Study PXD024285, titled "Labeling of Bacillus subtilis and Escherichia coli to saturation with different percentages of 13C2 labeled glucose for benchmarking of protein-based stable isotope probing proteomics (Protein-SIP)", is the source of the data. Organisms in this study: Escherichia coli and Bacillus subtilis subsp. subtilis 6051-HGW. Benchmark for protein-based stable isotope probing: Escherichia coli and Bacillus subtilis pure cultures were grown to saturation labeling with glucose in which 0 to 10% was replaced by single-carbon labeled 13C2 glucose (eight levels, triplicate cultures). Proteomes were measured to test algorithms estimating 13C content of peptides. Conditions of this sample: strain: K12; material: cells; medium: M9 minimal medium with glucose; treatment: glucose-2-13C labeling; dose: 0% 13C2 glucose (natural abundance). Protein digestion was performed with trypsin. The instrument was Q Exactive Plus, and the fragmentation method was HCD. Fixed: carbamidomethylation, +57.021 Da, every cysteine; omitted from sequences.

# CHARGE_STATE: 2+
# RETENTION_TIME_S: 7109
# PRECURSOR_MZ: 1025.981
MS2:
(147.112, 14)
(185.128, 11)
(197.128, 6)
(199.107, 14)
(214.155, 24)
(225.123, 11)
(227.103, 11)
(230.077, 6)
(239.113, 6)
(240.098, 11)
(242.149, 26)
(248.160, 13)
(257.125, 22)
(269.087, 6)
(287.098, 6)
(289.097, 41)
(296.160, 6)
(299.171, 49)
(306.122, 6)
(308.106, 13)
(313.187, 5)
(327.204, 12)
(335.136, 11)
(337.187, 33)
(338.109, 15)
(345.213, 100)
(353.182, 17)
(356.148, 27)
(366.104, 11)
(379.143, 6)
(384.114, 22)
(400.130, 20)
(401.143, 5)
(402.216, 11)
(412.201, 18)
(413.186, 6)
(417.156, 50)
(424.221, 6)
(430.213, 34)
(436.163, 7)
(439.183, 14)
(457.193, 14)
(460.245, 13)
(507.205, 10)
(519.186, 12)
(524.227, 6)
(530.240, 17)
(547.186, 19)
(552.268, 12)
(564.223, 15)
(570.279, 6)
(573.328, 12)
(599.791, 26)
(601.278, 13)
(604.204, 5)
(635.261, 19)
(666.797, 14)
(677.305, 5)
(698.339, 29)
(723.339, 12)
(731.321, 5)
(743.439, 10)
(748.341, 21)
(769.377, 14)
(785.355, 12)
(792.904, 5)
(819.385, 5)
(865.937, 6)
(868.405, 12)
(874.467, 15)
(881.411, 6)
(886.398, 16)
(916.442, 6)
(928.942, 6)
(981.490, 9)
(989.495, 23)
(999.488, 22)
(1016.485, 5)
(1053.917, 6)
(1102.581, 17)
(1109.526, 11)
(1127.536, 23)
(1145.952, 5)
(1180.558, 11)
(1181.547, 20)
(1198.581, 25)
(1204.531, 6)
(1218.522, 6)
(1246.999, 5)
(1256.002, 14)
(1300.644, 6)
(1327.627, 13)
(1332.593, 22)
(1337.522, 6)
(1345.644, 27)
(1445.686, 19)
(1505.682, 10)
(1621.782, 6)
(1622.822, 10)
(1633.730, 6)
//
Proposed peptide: QIGMPEETLQAFCQQLAS, probability 99%
Chemical formula: C87H139N23O30S2
Bonds covered: 11 of 17
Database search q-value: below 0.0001
Interpreted peaks: 417.156 internal CQQ; 299.171 b3+; 430.213 b4+; 698.339 internal PEETLQ; 1345.644 b12+; 356.148 internal PEE; 242.149 b2+; 1198.581 b11+; 214.155 a2+; 1127.536 b10+; 999.488 b9+; 1181.547 b11-NH3+; 412.201 b4-H2O+; 530.240 internal CQQL; 886.398 b8+; 564.223 internal FCQQ; 457.193 internal PEET; 1327.627 b12-H2O+; 785.355 b7+; 402.216 a4+; 225.123 b2-NH3+; 1180.558 b11-H2O+; 1109.526 b10-H2O+; 507.205 internal QAFC; 1505.682 b13+; 981.490 b9-H2O+; 436.163 internal FCQ; 1633.730 b14+; 570.279 internal PEETL; 379.143 internal AFC; 413.186 b4-NH3+; 1621.782 y14+; 313.187 internal LQA